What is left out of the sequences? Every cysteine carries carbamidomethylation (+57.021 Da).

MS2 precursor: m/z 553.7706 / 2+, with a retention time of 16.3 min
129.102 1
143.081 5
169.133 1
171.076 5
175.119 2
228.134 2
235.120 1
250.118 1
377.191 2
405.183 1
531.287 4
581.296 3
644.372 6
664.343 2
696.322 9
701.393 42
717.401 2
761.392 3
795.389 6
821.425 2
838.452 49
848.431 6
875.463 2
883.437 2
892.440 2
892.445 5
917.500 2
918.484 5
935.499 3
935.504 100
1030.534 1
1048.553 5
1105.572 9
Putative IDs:
- VDPVDGVYDK	90%
Modifications: none | Elemental formula: C49H75N11O18 | Theoretical neutral mass: 1105.5292 Da | Error: -2.3 ppm | Bond coverage: 4 of 9 | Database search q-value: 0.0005 | Source protein: V-ATPase proteolipid subunit C-like domain-containing protein (CHLRE_12g529100v5, A8J588) | Protein positions: 119-128 | Species: Chlamydomonas reinhardtii | Measured neutral mass: 1105.527 Da | Stretches of unproven order: V1-D2, G6-K10
Fragment assignments:
129.102 1 (y1-18)
143.081 5 (?)
169.133 1 (?)
171.076 5 (?)
175.119 2 (?)
228.134 2 (?)
235.120 1 (?)
250.118 1 (?)
377.191 2 (?)
405.183 1 (?)
531.287 4 (?)
581.296 3 (y5)
644.372 6 (?)
664.343 2 (b7-18)
696.322 9 (y6)
701.393 42 (?)
717.401 2 (?)
761.392 3 (?)
795.389 6 (y7)
821.425 2 (?)
838.452 49 (?)
848.431 6 (?)
875.463 2 (?)
883.437 2 (?)
892.440 2 (y8)
892.445 5 (?)
917.500 2 (?)
918.484 5 (?)
935.499 3 (?)
935.504 100 (?)
1030.534 1 (?)
1048.553 5 (?)
1105.572 9 (?)

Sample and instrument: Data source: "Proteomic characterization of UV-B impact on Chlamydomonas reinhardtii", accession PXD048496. The biological material was derived from Chlamydomonas reinhardtii. Sample details: material: cells, membrane-enriched pellet; treatment: UV-B; time: 16 h; medium: High Salt Medium. Protease used: trypsin. Acquisition instrument: Q Exactive HF.